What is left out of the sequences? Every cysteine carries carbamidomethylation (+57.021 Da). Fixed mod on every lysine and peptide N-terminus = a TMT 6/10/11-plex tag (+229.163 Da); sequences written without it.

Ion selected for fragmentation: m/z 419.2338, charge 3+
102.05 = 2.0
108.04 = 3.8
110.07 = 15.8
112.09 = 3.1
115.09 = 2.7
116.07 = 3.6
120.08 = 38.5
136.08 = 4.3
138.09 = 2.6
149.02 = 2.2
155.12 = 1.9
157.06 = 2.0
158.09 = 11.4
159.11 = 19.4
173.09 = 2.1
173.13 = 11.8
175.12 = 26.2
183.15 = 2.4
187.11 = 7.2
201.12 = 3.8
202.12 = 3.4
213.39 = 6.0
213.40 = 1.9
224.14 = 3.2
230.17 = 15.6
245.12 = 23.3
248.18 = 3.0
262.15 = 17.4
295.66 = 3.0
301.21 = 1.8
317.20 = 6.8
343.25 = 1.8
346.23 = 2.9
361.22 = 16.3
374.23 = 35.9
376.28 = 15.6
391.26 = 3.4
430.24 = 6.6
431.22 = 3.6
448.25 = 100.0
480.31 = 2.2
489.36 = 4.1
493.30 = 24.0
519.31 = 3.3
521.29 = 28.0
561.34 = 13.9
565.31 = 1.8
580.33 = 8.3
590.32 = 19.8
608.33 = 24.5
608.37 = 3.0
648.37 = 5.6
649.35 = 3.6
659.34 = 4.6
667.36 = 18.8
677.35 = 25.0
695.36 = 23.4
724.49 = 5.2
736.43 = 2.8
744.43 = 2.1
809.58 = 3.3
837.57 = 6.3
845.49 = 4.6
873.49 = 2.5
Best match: SGFSSISVSR
Reliability: near certain
Mods: only the fixed ones
Formula: C51[13C]4H91N14[15N]O18
Mass error: +2.0 ppm
Measured neutral mass: 1254.680 Da
Stretches of unproven order: none
Fragment matches:
112.09: immonium R-NH3
120.08: immonium F
158.09: y1-NH3
159.11: internal SV-CO
173.13: internal SI-CO
175.12: y1
187.11: internal SV
201.12: internal SI
230.17: tag ion
245.12: y2-NH3
262.15: y2
317.20: b1
346.23: a2
361.22: y3
374.23: b2
430.24: y4-H2O
431.22: y4-NH3
448.25: y4
493.30: a3
521.29: b3
561.34: y5
580.33: a4
590.32: b4-H2O
608.33: b4
648.37: y6
667.36: a5
677.35: b5-H2O
695.36: b5

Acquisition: This sample is of Homo sapiens origin. Sample conditions: material: esophageal biopsy; multiplexed: Barrett's esophagus, paired adjacent normal and non-Barrett's control biopsies. The enzyme used for digestion was trypsin. Spectra from Q Exactive HF-X. Peaks come from MaxQuant's processed lists, in which most multiply charged fragments are given as 1+.